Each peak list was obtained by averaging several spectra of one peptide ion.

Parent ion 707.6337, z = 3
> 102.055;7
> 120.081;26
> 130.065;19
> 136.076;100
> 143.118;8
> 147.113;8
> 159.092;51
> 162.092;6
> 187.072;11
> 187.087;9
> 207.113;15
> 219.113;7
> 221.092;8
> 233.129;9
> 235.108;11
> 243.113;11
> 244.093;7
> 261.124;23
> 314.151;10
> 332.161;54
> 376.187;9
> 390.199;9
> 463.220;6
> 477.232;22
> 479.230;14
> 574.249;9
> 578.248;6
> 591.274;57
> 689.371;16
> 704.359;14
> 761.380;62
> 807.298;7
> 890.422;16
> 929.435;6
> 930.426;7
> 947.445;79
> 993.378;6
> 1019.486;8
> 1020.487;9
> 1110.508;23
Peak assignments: [(147.113, "y1"), (390.199, "y3"), (477.232, "y4"), (591.274, "y5"), (704.359, "y6"), (761.380, "y7"), (890.422, "y8"), (947.445, "y9"), (1110.508, "y10"), (235.108, "b2"), (463.220, "b4"), (578.248, "b5"), (574.249, "y5-NH3"), (929.435, "y9-H2O"), (930.426, "y9-NH3"), (807.298, "b7-H2O"), (993.378, "b8-H2O"), (207.113, "a2"), (187.072, "GE internal"), (221.092, "YG internal"), (244.093, "NE internal"), (102.055, "imm E"), (120.081, "imm F"), (136.076, "imm Y"), (159.092, "imm W")]
Best match: FSLDDC[Carbamidomethyl]SWYGEGINSNEK - near certain, 99%
Mods: carbamidomethylation on C6; Formula: C91H129N23O34S; Matched intensity: 73%; Cleavages seen: 12 of 17; From protein: Keratin, type I cytoskeletal 39 (KRT39, Q6A163); Location: 80-97; Organism: Homo sapiens; Order not fixed by the main ion series: F1-S2, L3-D4, C6-W8, N16-E17

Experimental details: The sample originates from Homo sapiens. Fragmentation by HCD.